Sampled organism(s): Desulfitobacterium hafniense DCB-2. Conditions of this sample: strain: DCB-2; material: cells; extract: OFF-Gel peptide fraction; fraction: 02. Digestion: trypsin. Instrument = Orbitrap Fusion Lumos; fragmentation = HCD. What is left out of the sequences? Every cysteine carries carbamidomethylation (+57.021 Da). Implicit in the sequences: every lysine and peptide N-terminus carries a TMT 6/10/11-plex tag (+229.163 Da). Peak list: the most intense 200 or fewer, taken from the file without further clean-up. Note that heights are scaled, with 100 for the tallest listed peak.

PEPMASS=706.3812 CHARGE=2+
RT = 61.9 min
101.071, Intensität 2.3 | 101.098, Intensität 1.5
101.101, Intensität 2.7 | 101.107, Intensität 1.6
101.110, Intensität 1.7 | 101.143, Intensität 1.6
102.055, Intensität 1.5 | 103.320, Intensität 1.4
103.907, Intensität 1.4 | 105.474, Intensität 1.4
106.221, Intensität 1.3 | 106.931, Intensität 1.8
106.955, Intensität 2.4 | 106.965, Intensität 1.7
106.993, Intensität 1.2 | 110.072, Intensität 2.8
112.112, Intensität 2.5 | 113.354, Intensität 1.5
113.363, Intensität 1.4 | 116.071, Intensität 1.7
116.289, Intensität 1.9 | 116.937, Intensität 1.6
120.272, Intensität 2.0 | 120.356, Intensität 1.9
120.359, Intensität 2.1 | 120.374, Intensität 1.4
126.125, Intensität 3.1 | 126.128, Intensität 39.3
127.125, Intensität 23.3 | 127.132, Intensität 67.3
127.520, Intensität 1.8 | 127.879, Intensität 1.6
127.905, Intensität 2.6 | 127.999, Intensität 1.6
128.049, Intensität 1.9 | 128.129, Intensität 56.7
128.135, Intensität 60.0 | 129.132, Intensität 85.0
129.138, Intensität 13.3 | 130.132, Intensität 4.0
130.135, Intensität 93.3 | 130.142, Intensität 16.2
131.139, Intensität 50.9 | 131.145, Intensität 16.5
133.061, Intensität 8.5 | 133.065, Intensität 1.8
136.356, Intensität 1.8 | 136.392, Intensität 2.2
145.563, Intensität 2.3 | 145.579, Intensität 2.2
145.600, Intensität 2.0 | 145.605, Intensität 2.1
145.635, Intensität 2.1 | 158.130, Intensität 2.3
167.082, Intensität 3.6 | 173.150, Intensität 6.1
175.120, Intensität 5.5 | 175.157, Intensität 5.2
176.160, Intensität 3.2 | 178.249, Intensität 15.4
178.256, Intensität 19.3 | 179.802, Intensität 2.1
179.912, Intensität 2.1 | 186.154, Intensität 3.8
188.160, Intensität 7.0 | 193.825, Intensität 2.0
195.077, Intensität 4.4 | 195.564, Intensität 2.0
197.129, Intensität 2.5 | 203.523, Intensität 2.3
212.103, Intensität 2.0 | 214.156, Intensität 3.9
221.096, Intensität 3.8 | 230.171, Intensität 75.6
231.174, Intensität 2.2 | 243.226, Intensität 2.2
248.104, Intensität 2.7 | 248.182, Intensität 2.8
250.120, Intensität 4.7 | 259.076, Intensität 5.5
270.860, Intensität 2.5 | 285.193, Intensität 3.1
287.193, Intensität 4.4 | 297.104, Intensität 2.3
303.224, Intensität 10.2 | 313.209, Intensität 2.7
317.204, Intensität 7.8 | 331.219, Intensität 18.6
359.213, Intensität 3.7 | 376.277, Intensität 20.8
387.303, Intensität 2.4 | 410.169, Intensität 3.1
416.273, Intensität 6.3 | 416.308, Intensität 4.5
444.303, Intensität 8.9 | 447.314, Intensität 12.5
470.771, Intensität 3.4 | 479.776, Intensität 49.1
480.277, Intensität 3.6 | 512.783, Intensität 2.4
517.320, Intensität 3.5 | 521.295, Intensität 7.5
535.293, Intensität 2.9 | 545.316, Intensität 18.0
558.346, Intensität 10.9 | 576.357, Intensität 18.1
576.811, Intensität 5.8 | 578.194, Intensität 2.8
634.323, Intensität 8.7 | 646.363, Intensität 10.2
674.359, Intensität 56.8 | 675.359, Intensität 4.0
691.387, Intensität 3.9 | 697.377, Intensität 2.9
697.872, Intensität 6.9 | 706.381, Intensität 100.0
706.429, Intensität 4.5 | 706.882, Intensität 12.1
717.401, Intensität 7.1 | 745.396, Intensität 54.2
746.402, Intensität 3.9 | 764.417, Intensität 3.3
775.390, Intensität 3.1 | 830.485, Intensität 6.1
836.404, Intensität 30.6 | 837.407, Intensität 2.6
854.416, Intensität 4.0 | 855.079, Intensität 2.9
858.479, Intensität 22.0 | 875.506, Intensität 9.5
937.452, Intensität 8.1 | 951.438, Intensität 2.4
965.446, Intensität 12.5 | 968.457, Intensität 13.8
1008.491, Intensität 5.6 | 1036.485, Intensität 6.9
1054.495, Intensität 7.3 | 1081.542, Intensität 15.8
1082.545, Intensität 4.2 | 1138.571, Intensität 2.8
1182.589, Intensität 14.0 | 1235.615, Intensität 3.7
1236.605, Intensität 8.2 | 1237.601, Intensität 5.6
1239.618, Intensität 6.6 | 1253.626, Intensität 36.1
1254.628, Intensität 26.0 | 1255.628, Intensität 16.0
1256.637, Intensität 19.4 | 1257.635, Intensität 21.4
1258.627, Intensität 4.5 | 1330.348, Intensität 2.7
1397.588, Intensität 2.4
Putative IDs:
#1 TLNM[Dioxidation]DEAK, 0.90
PTMs: dioxidation on M4
Molecular formula: C53[13C]8H104N12[15N]2O21S
Theoretical neutral mass: 1410.7430 Da
Explained intensity: 61%
Bonds covered: 7 of 7
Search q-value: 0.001
Protein match: Glutamine--scyllo-inositol transaminase (Dhaf_4493, B8FWJ6)
Species: Desulfitobacterium hafniense
Interpreted peaks: {"706.381": "prec 2+", "130.135": "tag reporter", "129.132": "tag reporter", "230.171": "cleaved tag", "127.132": "tag reporter", "128.135": "tag reporter", "674.359": "y4-NH3", "128.129": "tag reporter", "131.139": "tag reporter", "126.128": "tag reporter", "836.404": "b5", "127.125": "tag reporter", "376.277": "y1", "331.219": "b1", "576.357": "y3", "131.145": "tag reporter", "130.142": "tag reporter", "1081.542": "y7", "968.457": "y6", "129.138": "tag reporter", "965.446": "b6", "447.314": "y2", "706.882": "prec 2+ isotope", "558.346": "b3", "303.224": "a1", "444.303": "b2", "937.452": "a6", "1036.485": "b7", "697.872": "prec-NH3 2+", "1008.491": "a7", "416.308": "a2", "1082.545": "y7 isotope", "675.359": "y4-NH3 isotope", "854.416": "y5", "130.132": "tag reporter", "691.387": "y4", "126.125": "tag reporter", "697.377": "prec-H2O 2+", "837.407": "b5 isotope", "951.438": "y6-NH3", "231.174": "cleaved tag isotope", "102.055": "E immonium"}